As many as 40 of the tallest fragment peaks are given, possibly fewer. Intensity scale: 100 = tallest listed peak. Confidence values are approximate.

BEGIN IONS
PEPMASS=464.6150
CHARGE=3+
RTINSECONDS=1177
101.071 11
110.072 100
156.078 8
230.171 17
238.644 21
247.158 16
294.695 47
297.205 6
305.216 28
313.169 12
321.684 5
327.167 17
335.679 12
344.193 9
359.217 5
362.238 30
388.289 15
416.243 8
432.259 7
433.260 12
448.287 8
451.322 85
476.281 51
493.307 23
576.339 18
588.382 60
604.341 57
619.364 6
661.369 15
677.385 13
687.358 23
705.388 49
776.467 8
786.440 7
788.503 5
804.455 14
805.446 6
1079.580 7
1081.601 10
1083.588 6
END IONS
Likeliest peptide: (tmtpro)-GNQTVHK(tmtpro)
Reliability: 99%
PTMs: a TMTpro tag on the N-terminus and a TMTpro tag on K7 | Molecular formula: C48[13C]14H104N14[15N]4O17 | Calculated mass: 1390.8178 Da | Error: +3.9 ppm | Backbone bonds with an ion: 6 of 6 | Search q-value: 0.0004 | Source protein: Glutaminase kidney isoform, mitochondrial (Gls, D3Z7P3) | Observed mass: 1390.823 Da
What each peak is:
  110.072 H immonium
  451.322 y1
  588.382 y2
  604.341 b3
  476.281 b2
  705.388 b4
  294.695 y2²⁺
  362.238 b1
  305.216 whole tag
  804.455 b5
  101.071 Q immonium
  776.467 a5
  448.287 a2
  786.440 b5-H2O
  788.503 y4

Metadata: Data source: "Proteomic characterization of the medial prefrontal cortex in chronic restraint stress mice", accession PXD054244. The sample originates from Mus musculus. Conditions of this sample: material: medial prefrontal cortex. Digestion was done with trypsin. The measurements were made on Orbitrap Fusion Lumos.